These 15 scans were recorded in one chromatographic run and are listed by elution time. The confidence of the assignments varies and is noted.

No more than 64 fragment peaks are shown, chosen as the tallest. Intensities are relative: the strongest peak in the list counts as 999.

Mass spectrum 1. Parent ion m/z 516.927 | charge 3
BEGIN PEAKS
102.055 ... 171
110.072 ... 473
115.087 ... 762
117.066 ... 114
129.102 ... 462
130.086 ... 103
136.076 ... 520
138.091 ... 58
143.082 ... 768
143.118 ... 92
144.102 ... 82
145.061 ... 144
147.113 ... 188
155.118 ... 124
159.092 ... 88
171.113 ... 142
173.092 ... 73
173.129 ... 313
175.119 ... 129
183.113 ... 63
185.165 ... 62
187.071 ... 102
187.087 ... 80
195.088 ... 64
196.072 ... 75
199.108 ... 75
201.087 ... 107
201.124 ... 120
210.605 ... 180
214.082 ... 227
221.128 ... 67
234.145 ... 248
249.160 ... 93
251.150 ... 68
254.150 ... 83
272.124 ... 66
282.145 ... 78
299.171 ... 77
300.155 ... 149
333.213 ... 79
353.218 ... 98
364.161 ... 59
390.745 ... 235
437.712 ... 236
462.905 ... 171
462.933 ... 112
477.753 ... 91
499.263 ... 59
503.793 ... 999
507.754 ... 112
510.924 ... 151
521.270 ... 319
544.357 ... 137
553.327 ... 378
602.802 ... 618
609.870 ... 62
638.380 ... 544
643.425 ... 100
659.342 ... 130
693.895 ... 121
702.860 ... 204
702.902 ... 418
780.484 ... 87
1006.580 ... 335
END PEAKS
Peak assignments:
y1	147.113
y2	234.145
y3	333.213
y8²⁺	477.753
y9²⁺	521.270
y10²⁺	602.802
y11²⁺	659.342
y12²⁺	702.860
b2	145.061
y1-H2O	129.102
y1-NH3	130.086
b3-H2O	214.082
a2	117.066
p-H2O³⁺	510.924
imm(H)	110.072
imm(Y)	136.076
Proposed sequence: GSSLYSDQQHLVSK [firm, 99%]

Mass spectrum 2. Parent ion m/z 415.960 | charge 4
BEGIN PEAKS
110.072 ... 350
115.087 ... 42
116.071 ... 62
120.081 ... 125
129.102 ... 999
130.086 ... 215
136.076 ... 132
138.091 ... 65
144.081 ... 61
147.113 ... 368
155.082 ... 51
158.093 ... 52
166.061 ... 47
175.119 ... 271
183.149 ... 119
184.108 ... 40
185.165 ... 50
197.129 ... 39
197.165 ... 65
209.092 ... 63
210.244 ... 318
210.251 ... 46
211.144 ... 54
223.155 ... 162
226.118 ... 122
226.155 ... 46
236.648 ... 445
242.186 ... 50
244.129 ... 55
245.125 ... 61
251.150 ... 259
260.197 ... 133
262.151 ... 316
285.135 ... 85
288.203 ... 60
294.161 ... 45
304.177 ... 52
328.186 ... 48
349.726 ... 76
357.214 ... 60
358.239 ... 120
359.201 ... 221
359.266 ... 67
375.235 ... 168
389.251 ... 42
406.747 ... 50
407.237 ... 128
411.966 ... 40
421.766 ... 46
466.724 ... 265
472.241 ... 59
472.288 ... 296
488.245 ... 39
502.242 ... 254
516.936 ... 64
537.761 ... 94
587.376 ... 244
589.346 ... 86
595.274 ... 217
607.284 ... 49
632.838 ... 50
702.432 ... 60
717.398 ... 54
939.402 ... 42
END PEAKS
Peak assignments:
y1	175.119
y2	262.151
y3	375.235
y4	472.288
y4²⁺	236.648
y5²⁺	294.161
b2	251.150
b8²⁺	466.724
b9²⁺	502.242
b10²⁺	537.761
b11²⁺	595.274
y1-NH3	158.093
y2-NH3	245.125
b3-H2O	304.177
a2	223.155
imm(H)	110.072
Proposed sequence: HLAIAHC[+71.0371]DAADPISR [good, 90%]

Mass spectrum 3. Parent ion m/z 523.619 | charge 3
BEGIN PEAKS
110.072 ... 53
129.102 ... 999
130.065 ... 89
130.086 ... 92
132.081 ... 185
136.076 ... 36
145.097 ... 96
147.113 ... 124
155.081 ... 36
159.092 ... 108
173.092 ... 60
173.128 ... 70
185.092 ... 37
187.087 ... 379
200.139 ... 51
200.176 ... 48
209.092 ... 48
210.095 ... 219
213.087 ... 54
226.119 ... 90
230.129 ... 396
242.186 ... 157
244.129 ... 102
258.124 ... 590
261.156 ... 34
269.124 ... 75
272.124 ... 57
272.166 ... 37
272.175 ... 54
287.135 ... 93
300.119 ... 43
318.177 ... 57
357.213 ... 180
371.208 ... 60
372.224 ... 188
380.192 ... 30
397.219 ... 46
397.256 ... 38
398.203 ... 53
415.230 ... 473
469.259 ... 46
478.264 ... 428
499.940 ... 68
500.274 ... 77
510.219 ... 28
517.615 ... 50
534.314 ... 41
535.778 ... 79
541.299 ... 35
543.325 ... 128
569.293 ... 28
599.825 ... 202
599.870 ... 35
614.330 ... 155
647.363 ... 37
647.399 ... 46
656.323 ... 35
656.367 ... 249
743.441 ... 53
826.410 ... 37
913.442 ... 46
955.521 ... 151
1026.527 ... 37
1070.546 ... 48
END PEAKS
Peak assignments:
y1	147.113
y2	261.156
y3	318.177
y4	415.230
y5	543.325
y5²⁺	272.166
y7	743.441
y7²⁺	372.224
y9	955.521
y9²⁺	478.264
y10	1070.546
y10²⁺	535.778
y11²⁺	599.825
y12²⁺	656.367
y13³⁺	499.940
b2	258.124
b3	371.208
b5	614.330
b7	826.410
b8	913.442
b9	1026.527
y1-H2O	129.102
y1-NH3	130.086
y2-NH3	244.129
y4-H2O	397.219
y4-NH3	398.203
y9-H2O²⁺	469.259
y12-H2O²⁺	647.363
a2	230.129
p-H2O³⁺	517.615
internal PG	155.081
internal DP-CO	185.092
internal DP	213.087
internal LK	242.186
internal PGN	269.124
internal PDS	300.119
internal LKD	357.213
internal PDSIK	541.299
imm(W)	159.092
y13³⁺ iso1	500.274
Proposed sequence: AWLKDPDSIKPGNK [firm, 99%]

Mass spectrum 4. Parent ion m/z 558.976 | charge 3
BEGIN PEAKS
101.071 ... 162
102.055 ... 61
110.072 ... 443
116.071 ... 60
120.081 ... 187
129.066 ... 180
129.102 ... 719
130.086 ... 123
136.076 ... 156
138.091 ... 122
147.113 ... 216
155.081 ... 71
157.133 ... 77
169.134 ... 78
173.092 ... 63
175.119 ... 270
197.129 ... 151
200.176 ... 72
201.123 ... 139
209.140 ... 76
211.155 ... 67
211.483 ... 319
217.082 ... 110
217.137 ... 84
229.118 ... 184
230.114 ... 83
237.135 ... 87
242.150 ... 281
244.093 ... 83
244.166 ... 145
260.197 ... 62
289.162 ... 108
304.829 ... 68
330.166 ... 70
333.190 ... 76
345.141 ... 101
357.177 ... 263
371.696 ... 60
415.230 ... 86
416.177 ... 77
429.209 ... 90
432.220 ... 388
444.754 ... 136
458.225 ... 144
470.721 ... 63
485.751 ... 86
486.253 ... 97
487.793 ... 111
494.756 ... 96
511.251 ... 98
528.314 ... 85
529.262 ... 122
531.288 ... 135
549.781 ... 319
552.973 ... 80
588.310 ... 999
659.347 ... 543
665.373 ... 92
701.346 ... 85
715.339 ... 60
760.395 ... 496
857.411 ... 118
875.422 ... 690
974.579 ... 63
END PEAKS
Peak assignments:
y1	147.113
y2	244.166
y4	415.230
y5	528.314
y6	665.373
y6²⁺	333.190
y9	974.579
y9²⁺	487.793
b6	701.346
y1-H2O	129.102
y1-NH3	130.086
p-H2O³⁺	552.973
imm(Q)	101.071
imm(E)	102.055
imm(H)	110.072
Proposed sequence: KSDIQEPVIHIGNPK [good, 90%]

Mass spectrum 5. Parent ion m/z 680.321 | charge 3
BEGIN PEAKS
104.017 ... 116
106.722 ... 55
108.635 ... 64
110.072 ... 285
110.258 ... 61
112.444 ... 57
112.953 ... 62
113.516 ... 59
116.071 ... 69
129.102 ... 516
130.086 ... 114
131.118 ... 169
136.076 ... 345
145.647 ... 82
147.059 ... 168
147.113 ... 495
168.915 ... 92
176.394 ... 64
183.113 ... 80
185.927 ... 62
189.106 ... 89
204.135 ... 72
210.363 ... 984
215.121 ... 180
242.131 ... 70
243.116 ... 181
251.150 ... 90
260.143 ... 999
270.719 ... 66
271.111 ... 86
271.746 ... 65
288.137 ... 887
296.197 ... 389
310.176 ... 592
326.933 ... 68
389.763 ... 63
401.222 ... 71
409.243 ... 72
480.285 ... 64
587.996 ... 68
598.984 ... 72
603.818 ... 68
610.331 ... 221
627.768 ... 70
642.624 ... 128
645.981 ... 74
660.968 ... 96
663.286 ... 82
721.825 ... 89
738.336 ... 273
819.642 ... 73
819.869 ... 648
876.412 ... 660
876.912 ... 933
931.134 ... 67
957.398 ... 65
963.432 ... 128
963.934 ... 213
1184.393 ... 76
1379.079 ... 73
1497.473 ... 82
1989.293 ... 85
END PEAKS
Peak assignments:
y1	147.113
y2	310.176
y3	409.243
y4	480.285
y14²⁺	738.336
y15²⁺	819.869
y16²⁺	876.412
y17²⁺	963.432
y17³⁺	642.624
b2	288.137
b3	401.222
y1-H2O	129.102
y1-NH3	130.086
a2	260.143
imm(H)	110.072
imm(Y)	136.076
y16²⁺ iso1	876.912
y17²⁺ iso1	963.934
Proposed sequence: LC[+71.0371]IYGNHDHGGYGTAVYK [good, 90%]

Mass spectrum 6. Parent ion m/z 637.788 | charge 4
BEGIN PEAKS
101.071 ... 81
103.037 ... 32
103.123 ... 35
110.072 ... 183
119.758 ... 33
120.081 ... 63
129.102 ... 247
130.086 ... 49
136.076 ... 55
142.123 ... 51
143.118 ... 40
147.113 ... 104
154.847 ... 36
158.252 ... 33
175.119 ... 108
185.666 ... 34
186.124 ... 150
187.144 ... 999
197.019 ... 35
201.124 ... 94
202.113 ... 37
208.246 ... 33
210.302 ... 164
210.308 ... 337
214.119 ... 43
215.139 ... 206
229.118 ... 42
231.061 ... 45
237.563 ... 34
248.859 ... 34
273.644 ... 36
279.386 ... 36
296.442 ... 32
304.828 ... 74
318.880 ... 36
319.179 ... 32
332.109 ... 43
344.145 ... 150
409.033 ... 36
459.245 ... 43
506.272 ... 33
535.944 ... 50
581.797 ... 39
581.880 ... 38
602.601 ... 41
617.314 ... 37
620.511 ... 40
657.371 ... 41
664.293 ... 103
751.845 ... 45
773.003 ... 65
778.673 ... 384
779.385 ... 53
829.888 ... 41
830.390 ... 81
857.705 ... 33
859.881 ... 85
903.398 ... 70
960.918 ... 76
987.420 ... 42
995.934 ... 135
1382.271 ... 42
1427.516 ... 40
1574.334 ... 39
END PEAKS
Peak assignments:
y1	175.119
y3	459.245
y12²⁺	751.845
y14²⁺	859.881
y15²⁺	903.398
y15³⁺	602.601
y17²⁺	995.934
y17³⁺	664.293
y20³⁺	778.673
b2	215.139
b8	830.390
y17-NH3²⁺	987.420
a2	187.144
internal ID-CO	201.124
internal ID	229.118
internal DD	231.061
internal IDD	344.145
imm(H)	110.072
imm(F)	120.081
imm(Y)	136.076
Proposed sequence: TIDDIANSTDNHYGEADKEFHR [good, 90%]

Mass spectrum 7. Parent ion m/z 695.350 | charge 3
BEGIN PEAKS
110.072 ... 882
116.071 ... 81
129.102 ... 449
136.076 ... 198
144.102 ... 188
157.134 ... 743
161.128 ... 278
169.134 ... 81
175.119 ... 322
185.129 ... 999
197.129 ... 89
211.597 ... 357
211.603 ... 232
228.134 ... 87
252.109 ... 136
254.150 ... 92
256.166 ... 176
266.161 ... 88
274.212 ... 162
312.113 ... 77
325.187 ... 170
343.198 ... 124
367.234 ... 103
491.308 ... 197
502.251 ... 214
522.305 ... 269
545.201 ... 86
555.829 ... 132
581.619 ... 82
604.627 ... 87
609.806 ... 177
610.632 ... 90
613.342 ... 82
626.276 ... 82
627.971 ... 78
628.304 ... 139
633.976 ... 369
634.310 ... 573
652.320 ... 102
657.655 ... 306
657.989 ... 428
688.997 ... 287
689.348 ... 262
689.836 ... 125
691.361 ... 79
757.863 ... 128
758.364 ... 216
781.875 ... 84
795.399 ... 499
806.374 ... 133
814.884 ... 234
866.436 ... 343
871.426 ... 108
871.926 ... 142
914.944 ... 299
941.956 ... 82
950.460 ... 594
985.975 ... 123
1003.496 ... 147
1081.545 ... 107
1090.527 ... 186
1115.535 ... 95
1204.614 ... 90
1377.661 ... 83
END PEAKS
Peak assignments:
y1	175.119
y4	522.305
y7	795.399
y8	866.436
y9	1003.496
y9²⁺	502.251
y10	1090.527
y12	1377.661
y13²⁺	757.863
y14²⁺	814.884
y15²⁺	871.426
y16²⁺	914.944
y17²⁺	950.460
y17³⁺	633.976
y18²⁺	985.975
y18³⁺	657.655
b2	185.129
b3	256.166
b4	343.198
b10	1081.545
b11²⁺	609.806
b15²⁺	781.875
y14-NH3²⁺	806.374
y17-NH3²⁺	941.956
b4-H2O	325.187
a2	157.134
p-H2O³⁺	689.348
internal LN	228.134
internal NH	252.109
internal HC[+71.0371]	312.113
imm(H)	110.072
imm(Y)	136.076
y17³⁺ iso1	634.310
y18³⁺ iso1	657.989
y13²⁺ iso1	758.364
y15²⁺ iso1	871.926
Proposed sequence: LAASLNHC[+71.0371]LSHATGDYIAR [good, 90%]

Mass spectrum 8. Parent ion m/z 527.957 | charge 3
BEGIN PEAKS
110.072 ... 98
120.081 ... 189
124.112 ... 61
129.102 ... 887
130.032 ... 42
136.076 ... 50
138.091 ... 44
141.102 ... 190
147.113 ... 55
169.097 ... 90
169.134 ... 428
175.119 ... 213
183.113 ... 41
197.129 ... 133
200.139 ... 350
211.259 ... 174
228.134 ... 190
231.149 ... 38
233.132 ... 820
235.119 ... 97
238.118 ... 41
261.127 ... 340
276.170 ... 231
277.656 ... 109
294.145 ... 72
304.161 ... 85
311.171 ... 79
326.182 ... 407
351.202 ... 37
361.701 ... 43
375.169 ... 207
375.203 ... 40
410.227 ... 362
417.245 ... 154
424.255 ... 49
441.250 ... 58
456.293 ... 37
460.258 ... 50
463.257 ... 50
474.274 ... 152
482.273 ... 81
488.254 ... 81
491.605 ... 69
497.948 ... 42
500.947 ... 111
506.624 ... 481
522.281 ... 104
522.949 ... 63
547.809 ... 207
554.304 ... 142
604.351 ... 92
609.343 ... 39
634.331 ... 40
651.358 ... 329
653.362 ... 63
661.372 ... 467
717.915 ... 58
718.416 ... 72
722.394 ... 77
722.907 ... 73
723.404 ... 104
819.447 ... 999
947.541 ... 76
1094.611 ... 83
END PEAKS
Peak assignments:
y1	175.119
y2	304.161
y3	417.245
y4	554.304
y4²⁺	277.656
y5	651.358
y5²⁺	326.182
y6	722.394
y6²⁺	361.701
y7	819.447
y7²⁺	410.227
y8	947.541
y8²⁺	474.274
y9	1094.611
y9²⁺	547.809
y10²⁺	604.351
y11²⁺	661.372
y11³⁺	441.250
y12²⁺	717.915
b2	261.127
b3	375.169
b4	488.254
y5-NH3	634.331
b2-CH4SO	197.129
b3-CH4SO	311.171
b4-CH4SO	424.255
a2	233.132
a4	460.258
p-CH4SO³⁺	506.624
p-NH3³⁺	522.281
internal PA-CO	141.102
internal PA	169.097
internal LN-CO	200.139
internal LN	228.134
internal PH	235.119
internal FK	276.170
internal NIF	375.203
imm(H)	110.072
imm(F)	120.081
y12²⁺ iso1	718.416
Proposed sequence: M(ox)LNIFKPAPHIER [firm, 99%]

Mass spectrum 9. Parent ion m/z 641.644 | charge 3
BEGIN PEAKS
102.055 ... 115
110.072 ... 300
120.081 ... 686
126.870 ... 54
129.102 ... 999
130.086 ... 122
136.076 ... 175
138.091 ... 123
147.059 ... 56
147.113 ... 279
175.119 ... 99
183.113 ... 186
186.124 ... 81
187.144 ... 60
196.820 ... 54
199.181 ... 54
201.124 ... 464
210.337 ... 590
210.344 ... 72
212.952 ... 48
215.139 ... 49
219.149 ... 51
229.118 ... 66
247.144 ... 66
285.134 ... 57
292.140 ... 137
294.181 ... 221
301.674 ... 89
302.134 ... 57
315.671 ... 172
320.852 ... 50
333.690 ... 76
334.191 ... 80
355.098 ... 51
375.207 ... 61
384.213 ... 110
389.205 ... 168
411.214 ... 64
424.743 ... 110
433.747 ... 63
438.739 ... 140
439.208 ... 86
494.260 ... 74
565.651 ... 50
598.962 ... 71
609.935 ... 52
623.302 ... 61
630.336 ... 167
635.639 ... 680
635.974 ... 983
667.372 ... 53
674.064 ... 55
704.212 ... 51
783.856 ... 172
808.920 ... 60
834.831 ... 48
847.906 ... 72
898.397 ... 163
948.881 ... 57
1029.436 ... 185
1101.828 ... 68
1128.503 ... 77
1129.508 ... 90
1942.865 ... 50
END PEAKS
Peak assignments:
y1	147.113
y2	294.181
y4	494.260
y5	623.302
y7	898.397
y8	1029.436
y9	1128.503
y13²⁺	783.856
y14²⁺	847.906
b2	229.118
y1-H2O	129.102
y1-NH3	130.086
b5-H2O²⁺	247.144
b6-H2O	630.336
b6-H2O²⁺	315.671
b7-H2O²⁺	389.205
b8-H2O²⁺	438.739
a1	102.055
a2	201.124
p-H2O³⁺	635.639
internal HF	285.134
internal PGH	292.140
internal TEA	302.134
internal PGHF	439.208
imm(H)	110.072
imm(F)	120.081
p-H2O³⁺ iso1	635.974
y9 iso1	1129.508
Proposed sequence: EVKPGHFVMC[+71.0371]TEAEFK [good, 90%]

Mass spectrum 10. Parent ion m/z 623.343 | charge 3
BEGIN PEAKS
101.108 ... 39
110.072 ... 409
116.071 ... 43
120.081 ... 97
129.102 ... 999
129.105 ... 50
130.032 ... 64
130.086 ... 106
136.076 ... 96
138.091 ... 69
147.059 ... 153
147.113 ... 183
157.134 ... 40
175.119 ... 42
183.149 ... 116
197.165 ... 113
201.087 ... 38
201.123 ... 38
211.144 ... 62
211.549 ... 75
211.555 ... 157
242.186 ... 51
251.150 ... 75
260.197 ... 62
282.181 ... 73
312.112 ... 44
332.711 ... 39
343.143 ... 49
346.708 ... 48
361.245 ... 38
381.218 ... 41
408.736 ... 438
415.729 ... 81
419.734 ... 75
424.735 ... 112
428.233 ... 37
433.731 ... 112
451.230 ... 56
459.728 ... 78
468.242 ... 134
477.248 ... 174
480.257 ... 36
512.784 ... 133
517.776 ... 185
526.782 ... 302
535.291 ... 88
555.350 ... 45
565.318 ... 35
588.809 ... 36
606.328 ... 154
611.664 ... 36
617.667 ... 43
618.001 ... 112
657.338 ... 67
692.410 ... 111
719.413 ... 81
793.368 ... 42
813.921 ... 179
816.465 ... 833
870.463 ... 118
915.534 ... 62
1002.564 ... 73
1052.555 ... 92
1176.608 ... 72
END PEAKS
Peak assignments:
y1	147.113
y2	260.197
y3	361.245
y4	535.291
y5	606.328
y6	719.413
y7	816.465
y7²⁺	408.736
y8	915.534
y9	1002.564
y10	1176.608
y10²⁺	588.809
y11²⁺	657.338
y14²⁺	813.921
y15²⁺	870.463
b2	242.186
b5	555.350
b6	692.410
b6²⁺	346.708
b7²⁺	433.731
b8²⁺	477.248
b9	1052.555
b9²⁺	526.782
y1-H2O	129.102
y1-NH3	130.086
b8-H2O²⁺	468.242
b9-H2O²⁺	517.776
a1	101.108
p-NH3³⁺	617.667
internal PL-CO	183.149
internal AE	201.087
internal PL	211.144
internal IH	251.150
internal PLA	282.181
internal HC[+71.0371]	312.112
internal AEIH	451.230
imm(H)	110.072
Proposed sequence: KLAEIHC[+71.0371]SVPLAC[+71.0371]TLK [good, 90%]

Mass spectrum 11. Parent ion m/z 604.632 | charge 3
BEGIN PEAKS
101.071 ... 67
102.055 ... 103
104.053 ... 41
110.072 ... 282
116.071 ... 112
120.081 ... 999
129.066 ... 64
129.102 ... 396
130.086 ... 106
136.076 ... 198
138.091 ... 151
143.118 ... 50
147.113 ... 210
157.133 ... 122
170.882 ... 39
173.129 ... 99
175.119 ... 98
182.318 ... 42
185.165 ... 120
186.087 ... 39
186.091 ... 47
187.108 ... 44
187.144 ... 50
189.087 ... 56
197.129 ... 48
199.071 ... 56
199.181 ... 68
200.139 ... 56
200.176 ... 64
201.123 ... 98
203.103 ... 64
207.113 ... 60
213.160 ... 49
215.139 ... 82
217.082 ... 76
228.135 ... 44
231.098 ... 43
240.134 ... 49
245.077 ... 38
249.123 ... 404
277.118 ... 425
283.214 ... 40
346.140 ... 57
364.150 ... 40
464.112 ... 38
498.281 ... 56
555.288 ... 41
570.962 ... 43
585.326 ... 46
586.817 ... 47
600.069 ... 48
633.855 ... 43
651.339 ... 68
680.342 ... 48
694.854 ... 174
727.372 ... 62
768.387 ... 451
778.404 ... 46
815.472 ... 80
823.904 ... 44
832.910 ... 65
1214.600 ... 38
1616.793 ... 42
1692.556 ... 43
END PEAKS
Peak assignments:
y1	147.113
y7	815.472
y10²⁺	586.817
y11²⁺	651.339
y12²⁺	694.854
y13²⁺	768.387
y14²⁺	832.910
b2	277.118
y1-H2O	129.102
y1-NH3	130.086
y14-H2O²⁺	823.904
a2	249.123
internal TV-CO	173.129
internal SE-CO	189.087
internal SE-H2O	199.071
internal IN-CO	200.139
internal TV	201.123
internal SE	217.082
internal IN	228.135
internal ED	245.077
internal EFS-H2O	346.140
internal EFS	364.150
imm(E)	102.055
imm(F)	120.081
Proposed sequence: FEFSEEDINTRPTVK [firm, 99%]

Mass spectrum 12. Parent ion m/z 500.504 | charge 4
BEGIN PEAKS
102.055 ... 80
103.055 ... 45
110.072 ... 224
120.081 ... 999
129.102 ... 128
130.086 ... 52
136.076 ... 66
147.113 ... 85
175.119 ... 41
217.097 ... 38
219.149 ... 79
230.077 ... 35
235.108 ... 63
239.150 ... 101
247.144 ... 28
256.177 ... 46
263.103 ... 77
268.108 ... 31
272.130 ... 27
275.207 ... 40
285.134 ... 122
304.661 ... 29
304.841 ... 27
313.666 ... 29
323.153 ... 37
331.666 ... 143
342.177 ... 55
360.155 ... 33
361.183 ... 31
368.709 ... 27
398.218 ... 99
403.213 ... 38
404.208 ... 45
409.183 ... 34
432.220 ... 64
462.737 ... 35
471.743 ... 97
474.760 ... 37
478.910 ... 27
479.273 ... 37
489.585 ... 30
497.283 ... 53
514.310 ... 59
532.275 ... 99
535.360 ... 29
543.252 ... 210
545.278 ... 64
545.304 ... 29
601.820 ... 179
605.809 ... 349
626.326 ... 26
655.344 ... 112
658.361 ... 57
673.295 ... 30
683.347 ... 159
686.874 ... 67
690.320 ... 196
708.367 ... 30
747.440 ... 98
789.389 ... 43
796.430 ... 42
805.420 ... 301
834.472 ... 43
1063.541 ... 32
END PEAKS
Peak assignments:
y1	147.113
y2	275.207
y4	535.360
y6	747.440
y7	834.472
y8²⁺	474.760
y9	1063.541
y9²⁺	532.275
y10²⁺	605.809
y10³⁺	404.208
y11²⁺	655.344
b5	543.252
b5²⁺	272.130
b6	690.320
b7	789.389
y1-H2O	129.102
y1-NH3	130.086
b2-H2O	239.150
b2-H2O²⁺	120.081
b6-NH3	673.295
internal FV-CO	219.149
internal ND	230.077
internal DF-CO	235.108
internal FV	247.144
internal DF	263.103
internal PDF	360.155
Proposed sequence: KQGNDFVFDNSPDFLKK [firm, 99%]

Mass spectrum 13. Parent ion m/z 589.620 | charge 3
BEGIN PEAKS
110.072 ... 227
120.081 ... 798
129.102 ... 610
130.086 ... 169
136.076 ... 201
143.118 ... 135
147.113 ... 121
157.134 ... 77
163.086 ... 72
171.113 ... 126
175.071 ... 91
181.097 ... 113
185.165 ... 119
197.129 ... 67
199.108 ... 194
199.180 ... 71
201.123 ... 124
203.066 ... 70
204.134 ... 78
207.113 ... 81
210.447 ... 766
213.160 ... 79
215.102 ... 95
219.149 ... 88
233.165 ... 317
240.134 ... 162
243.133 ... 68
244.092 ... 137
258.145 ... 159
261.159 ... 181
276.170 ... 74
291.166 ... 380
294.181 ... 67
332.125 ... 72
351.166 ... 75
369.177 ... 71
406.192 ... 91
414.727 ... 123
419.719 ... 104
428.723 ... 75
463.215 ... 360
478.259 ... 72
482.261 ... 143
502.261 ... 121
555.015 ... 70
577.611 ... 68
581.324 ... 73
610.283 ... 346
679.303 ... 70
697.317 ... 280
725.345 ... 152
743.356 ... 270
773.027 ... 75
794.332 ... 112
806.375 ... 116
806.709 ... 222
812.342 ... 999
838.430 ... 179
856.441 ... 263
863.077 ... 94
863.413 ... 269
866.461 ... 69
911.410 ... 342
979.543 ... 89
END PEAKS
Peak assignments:
y1	147.113
y2	204.134
y3	291.166
y4	406.192
y5	463.215
y6	610.283
y7	697.317
y8	812.342
y9	911.410
b2	258.145
b6	743.356
b7	856.441
b7²⁺	428.723
b8²⁺	478.259
y1-H2O	129.102
y1-NH3	130.086
y7-H2O	679.303
y8-H2O	794.332
b2-H2O	240.134
b3-H2O	369.177
b4-H2O	482.261
b6-H2O	725.345
b7-H2O	838.430
b7-H2O²⁺	419.719
internal DS-CO	175.071
internal LV-CO	185.165
internal DS	203.066
internal LV	213.160
internal VD	215.102
internal EL	243.133
internal DQ	244.092
imm(F)	120.081
Proposed sequence: EKELDQLVDSFGDSGK [firm, 99%]

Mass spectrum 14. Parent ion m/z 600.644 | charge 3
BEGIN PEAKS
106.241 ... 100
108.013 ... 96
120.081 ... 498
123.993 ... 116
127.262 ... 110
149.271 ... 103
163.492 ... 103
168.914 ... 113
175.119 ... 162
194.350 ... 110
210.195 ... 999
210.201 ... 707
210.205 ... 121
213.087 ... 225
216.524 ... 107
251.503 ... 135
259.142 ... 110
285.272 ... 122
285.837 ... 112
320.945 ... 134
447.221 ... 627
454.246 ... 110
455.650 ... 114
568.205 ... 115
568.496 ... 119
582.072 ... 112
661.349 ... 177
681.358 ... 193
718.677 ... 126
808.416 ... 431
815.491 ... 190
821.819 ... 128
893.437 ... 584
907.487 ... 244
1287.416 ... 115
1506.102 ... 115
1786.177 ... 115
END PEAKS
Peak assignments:
y1	175.119
y5	681.358
y7	893.437
y7²⁺	447.221
b5	661.349
b6	808.416
b7	907.487
b7²⁺	454.246
imm(F)	120.081
Proposed sequence: RPM(ox)LFFVPDIETYR [fair, 80%] / RPM(ox)IFFVPDIETYR [speculative, 10%]
Mass alone cannot separate the I and L versions.

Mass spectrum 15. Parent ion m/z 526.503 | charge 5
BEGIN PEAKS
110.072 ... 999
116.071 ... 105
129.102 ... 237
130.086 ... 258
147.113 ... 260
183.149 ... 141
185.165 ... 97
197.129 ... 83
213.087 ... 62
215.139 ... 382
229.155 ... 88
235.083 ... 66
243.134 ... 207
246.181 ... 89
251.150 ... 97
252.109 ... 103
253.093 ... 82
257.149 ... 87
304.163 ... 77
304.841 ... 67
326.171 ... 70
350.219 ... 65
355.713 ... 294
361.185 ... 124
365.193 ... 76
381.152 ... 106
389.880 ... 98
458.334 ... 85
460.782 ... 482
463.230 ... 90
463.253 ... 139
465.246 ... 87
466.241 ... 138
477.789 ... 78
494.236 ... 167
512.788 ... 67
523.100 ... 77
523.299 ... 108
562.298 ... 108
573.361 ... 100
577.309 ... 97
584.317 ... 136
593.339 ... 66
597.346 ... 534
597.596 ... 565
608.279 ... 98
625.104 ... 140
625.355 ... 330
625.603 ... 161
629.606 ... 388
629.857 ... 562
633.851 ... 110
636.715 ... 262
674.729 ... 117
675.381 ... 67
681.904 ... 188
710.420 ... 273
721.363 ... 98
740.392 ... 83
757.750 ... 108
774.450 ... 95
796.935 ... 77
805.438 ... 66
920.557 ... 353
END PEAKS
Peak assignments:
y1	147.113
y2	246.181
y11²⁺	625.355
y12²⁺	681.904
y17³⁺	636.715
y18³⁺	674.729
b2	243.134
b4	494.236
b5²⁺	304.163
b6	721.363
b6²⁺	361.185
b10²⁺	584.317
b10³⁺	389.880
b11²⁺	633.851
y1-H2O	129.102
y1-NH3	130.086
y2-NH3	229.155
a2	215.139
a4	466.241
p-NH3⁵⁺	523.100
internal VIH	350.219
internal NHI	365.193
internal ENH	381.152
internal PIHD	463.230
imm(H)	110.072
p-NH3⁵⁺ iso1	523.299
Proposed sequence: LENHINPVIHVIESVPIHDLLVK [good, 90%]

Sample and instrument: Origin (species): Bacillus subtilis subsp. subtilis str. 168. Whole-cell crosslinking mass spectrometry maps protein-protein interactions in Bacillus subtilis. Cells were crosslinked in suspension with the cleavable crosslinker DSSO, lysed, and this dataset covers the cell debris (insoluble) proteome, digested, enriched and fractionated by strong cation exchange and peptide size exclusion chromatography. Interactions were used to validate AlphaFold-Multimer structural models. The sample: strain: 168; material: cell debris (insoluble fraction); treatment: in-cell crosslinking with DSSO; fraction: SCX 14. Digestion was done with trypsin. Tandem mass spectra were obtained on Q Exactive HF.